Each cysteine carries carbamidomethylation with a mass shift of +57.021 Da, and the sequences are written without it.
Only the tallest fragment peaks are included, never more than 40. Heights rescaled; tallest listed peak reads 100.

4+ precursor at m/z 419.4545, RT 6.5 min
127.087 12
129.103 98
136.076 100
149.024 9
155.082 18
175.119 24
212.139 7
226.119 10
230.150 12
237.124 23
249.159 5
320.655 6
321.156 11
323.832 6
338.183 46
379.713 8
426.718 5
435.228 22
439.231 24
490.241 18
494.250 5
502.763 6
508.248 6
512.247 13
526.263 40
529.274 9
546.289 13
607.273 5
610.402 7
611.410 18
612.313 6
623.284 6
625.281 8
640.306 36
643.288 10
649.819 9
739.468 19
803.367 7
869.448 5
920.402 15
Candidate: TYSRRTSSHSSSYR
Est. probability: 0.90
Chemical formula: C68H107N25O25 | Precursor error: +1.1 ppm | Intensity explained: 35% | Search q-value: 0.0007 | Measured neutral mass: 1673.789 Da | Residues the ladder does not order: T1-R4, R5-S7, S8-S10
Fragment annotation:
immonium Y: 136.076
y2: 338.183
y1: 175.119
a2: 237.124
b4-H2O: 490.241
y4: 512.247
y2-NH3: 321.156
b4: 508.248
b7 2+: 426.718

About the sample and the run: Sample source (organism): Homo sapiens. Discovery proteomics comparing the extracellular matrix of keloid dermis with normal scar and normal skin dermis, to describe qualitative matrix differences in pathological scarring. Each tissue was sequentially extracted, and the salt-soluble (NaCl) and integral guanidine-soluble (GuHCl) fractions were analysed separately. Sample details: material: dermis (de-epithelialized skin); extract: 0.5 M sodium chloride (loosely bound ECM fraction). enzyme=trypsin. The experiment used Q Exactive as its mass spectrometer.